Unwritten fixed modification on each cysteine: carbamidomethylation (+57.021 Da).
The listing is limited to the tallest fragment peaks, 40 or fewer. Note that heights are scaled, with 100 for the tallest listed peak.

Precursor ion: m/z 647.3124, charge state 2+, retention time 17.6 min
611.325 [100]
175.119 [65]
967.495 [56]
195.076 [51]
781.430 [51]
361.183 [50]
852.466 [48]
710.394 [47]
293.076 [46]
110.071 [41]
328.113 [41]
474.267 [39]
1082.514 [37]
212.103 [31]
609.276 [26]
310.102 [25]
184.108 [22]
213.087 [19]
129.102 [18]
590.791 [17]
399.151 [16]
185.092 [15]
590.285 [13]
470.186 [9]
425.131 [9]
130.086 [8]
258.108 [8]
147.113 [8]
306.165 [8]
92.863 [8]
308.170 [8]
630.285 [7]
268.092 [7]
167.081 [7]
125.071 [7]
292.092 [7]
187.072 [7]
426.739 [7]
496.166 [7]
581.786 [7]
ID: NPDDAAVHLGER (99%)
Modified residues: none | Elemental formula: C53H84N18O20 | Theoretical neutral mass: 1292.6109 Da | Mass error: -0.5 ppm | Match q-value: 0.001
Assigned peaks: {"110.071": "imm. H", "175.119": "y1", "184.108": "a2", "185.092": "int. PD-CO", "187.072": "int. DA", "195.076": "b2-NH3", "212.103": "b2", "213.087": "int. PD", "258.108": "int. DAA", "308.170": "int. AVH", "310.102": "b3-NH3", "328.113": "int. PDD", "361.183": "y3", "399.151": "int. PDDA", "425.131": "b4-NH3", "426.739": "y8++", "470.186": "int. PDDAA", "474.267": "y4", "496.166": "b5-NH3", "590.285": "y11++", "590.791": "y11++ M+1", "611.325": "y5", "710.394": "y6", "781.430": "y7", "852.466": "y8", "967.495": "y9", "1082.514": "y10"}

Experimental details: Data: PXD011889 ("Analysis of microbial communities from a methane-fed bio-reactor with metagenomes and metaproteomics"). Recorded for this sample: organism: bioreactor microbial community (Methylocystis, Pseudoxanthomonas, Meiothermus); treatment: methane with selenate as electron acceptor. The digesting enzyme was trypsin. These are HCD spectra acquired on Q Exactive Plus.